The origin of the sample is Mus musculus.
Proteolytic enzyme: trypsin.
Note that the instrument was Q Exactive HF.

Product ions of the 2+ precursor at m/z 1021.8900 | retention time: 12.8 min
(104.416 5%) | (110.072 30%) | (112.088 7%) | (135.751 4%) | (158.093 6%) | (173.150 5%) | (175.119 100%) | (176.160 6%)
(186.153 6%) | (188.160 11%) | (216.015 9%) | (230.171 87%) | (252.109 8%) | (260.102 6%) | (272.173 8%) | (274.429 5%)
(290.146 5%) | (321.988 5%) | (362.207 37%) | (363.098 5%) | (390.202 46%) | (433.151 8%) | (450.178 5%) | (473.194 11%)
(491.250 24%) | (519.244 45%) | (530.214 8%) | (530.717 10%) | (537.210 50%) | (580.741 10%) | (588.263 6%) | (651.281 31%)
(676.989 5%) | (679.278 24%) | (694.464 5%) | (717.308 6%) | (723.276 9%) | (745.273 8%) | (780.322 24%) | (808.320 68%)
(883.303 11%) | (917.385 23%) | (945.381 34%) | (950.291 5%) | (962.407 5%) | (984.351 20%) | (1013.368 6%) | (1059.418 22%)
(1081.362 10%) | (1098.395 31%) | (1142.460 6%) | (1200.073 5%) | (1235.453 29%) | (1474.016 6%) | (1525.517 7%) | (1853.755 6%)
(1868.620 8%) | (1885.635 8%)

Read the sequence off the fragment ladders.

Given a precursor m/z of 1021.8900 and a charge of 2+, the neutral mass equals 2041.765 Da.

y series, read from the C-terminus, beginning at water plus a proton (19.018):
y1 175.119: +156.101 = R
y2 290.146: +115.027 = D
y3 450.178: +160.032 = C(+57.02)
y4 537.210: +87.032 = S
y? 723.276: +186.066 = a gap that could be W, or A + D, or E + G
y? 883.303: +160.027 = C(+57.02)
y? 984.351: +101.048 = T
y? 1098.395: +114.044 = N
y? 1235.453: +137.058 = H
Going from the last y ion to the whole peptide (MH+): 807.32 = an open gap

b series, reading in from the N-terminus, initial value a proton (1.007):
b1 390.202: +389.195 = C(+57.02) with the terminal +229.16
b2 519.244: +129.042 = E
b3 679.278: +160.034 = C(+57.02)
b4 808.320: +129.042 = E
b5 945.381: +137.061 = H
b6 1059.418: +114.037 = N

So far the sequence reads (tmt)-C(cam)EC(cam)EHNTC(cam)[186.066]SC(cam)DR, with masses in place of the unread parts.

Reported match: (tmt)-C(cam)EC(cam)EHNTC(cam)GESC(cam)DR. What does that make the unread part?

GE accounts for the 186.066 gap (calc. 186.064).
The peptide's calculated mass is 2041.755 Da.

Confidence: 0.99
Identified fragments:
m/z 175.119: y(1)
m/z 290.146: y(2)
m/z 450.178: y(3)
m/z 537.210: y(4)
m/z 723.276: y(6)
m/z 883.303: y(7)
m/z 984.351: y(8)
m/z 1098.395: y(9)
m/z 1235.453: y(10)
m/z 390.202: b(1)
m/z 519.244: b(2)
m/z 679.278: b(3)
m/z 808.320: b(4)
m/z 945.381: b(5)
m/z 1059.418: b(6)
m/z 580.741: b(7)²⁺
m/z 158.093: y(1)-NH3
m/z 433.151: y(3)-NH3
m/z 1081.362: y(9)-NH3
m/z 1142.460: b(7)-H2O
m/z 745.273: b(10)-NH3²⁺
m/z 362.207: a(1)
m/z 491.250: a(2)
m/z 651.281: a(3)
m/z 780.322: a(4)
m/z 917.385: a(5)
m/z 1013.368: parent-NH3²⁺
m/z 252.109: int HN
m/z 363.098: int SC(cam)D
m/z 110.072: imm(H)
m/z 112.088: imm(R-NH3)
m/z 230.171: whole tag